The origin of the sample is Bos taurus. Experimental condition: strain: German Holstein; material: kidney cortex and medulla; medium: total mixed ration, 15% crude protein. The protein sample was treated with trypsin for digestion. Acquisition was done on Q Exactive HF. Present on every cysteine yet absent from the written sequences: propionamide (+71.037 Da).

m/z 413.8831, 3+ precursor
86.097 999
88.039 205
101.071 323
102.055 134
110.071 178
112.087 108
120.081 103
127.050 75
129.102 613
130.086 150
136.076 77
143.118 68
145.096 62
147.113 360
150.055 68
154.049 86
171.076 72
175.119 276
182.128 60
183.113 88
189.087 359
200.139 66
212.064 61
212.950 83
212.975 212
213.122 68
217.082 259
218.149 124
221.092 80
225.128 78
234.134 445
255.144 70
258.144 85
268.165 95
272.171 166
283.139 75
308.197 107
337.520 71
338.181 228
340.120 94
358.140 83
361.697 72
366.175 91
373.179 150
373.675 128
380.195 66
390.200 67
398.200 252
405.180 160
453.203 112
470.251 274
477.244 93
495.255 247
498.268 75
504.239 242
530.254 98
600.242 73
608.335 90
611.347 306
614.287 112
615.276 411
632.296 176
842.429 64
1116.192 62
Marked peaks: {"147.113": "y_1", "390.200": "y_3", "504.239": "y_4", "632.296": "y_5", "842.429": "y_7", "470.251": "y_8^2+", "398.200": "b_4", "495.255": "b_5", "608.335": "b_6", "129.102": "y_1-H2O", "130.086": "y_1-NH3", "258.144": "y_2-H2O", "614.287": "y_5-H2O", "615.276": "y_5-NH3", "283.139": "b_3-H2O", "380.195": "b_4-H2O", "477.244": "b_5-H2O", "88.039": "a_1", "308.197": "int(PPL)", "86.097": "L/I immonium", "101.071": "Q immonium", "102.055": "E immonium"}
Best match: N[+0.9840]GKPPLQNNEK
Posterior probability: 98%
Alternatives: -
PTMs: deamidation on N1
Elemental formula: C52H86N16O19
Calculated mass: 1238.6255 Da
Precursor mass error: +1.6 ppm
Matched intensity: 49%
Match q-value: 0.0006
From protein: ATP binding cassette subfamily D member 3 (ABCD3, A0A3Q1LG95)
Measured neutral mass: 1238.627 Da
Order not shown by the fragments: N1-K3, N9-E10